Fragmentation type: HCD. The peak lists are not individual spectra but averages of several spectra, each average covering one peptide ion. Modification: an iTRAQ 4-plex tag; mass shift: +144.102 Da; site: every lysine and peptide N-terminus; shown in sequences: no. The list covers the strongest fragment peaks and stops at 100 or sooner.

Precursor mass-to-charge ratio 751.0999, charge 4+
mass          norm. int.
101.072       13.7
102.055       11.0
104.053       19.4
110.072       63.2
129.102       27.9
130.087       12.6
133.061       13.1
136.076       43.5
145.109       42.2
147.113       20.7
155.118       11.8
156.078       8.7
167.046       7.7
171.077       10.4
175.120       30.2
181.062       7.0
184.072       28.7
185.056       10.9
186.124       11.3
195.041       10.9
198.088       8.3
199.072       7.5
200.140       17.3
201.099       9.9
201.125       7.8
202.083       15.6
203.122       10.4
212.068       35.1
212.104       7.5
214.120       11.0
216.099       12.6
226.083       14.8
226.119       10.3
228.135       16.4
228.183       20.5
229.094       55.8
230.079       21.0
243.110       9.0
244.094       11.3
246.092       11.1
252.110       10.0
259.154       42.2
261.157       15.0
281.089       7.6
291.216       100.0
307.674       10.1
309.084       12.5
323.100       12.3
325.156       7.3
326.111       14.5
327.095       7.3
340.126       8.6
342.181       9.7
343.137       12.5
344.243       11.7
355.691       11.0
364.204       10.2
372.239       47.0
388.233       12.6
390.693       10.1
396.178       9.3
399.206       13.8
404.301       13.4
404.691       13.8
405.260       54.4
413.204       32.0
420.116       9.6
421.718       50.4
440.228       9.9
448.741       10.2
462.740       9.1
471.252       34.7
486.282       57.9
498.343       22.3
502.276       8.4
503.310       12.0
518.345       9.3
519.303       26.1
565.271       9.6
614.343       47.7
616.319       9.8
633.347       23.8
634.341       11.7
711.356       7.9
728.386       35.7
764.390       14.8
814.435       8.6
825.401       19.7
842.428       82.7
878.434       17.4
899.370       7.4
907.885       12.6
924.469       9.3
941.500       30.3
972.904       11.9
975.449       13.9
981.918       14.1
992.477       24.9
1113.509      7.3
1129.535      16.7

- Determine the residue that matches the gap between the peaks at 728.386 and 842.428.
  Spacing 114.042 -> asparagine (N), residue mass 114.043.

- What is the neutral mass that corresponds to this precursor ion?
  3000.370 Da, calculated as (m/z − 1.00728) × 4.

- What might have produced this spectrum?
  NINQNNVVMNNNNNMHNNMNNNK (prob. 99%)

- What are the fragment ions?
  291.216 y1; 405.260 y2; 519.303 y3; 633.347 y4; 764.390 y5; 878.434 y6; 992.477 y7; 1129.535 y8; 565.271 y8++; 259.154 b1; 372.239 b2; 486.282 b3; 614.343 b4; 728.386 b5; 842.428 b6; 941.500 b7; 388.233 y2-NH3; 502.276 y3-NH3; 616.319 y4-NH3; 975.449 y7-NH3; 972.904 y15-NH3++; 711.356 b5-NH3; 825.401 b6-NH3; 924.469 b7-NH3; 344.243 a2; 814.435 a6; 186.124 int. NV-CO; 200.140 int. IN-CO; 201.099 int. NN-CO; 214.120 int. NV; 228.135 int. IN; 229.094 int. NN; 243.110 int. NQ; 246.092 int. MN; 252.110 int. HN; 343.137 int. NNN; 101.072 imm(Q); 104.053 imm(M); 110.072 imm(H); 145.109 tag ion; 634.341 y4 13C

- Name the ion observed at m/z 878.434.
  What appears at m/z 878.434 is y6, namely the last 6 residues (NMNNNK), charge 1+.

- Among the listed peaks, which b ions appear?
  b1, b2, b3, b4, b5, b6 and b7.